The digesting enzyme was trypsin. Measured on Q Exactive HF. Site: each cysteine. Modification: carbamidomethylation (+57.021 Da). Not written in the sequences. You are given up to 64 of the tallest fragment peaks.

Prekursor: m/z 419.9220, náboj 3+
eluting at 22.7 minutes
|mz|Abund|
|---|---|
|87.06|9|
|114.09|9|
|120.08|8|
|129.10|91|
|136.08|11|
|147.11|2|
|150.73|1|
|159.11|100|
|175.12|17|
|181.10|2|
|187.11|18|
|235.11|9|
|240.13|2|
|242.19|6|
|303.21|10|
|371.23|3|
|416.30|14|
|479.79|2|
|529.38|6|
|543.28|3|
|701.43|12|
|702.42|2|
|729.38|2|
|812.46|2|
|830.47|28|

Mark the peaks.
175.12	y_1 +R
303.21	y_2 +K
416.30	y_3 +L
529.38	y_4 +I
701.43	y_6 +GD
830.47	y_7 +E
479.79	y_8 2+ +K
187.11	b_2 +SV
729.38	b_7
812.46	y_7-H2O
159.11	a_2
242.19	internal-LK
371.23	internal-LKE

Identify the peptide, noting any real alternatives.
SVLKEGDILKR (99%)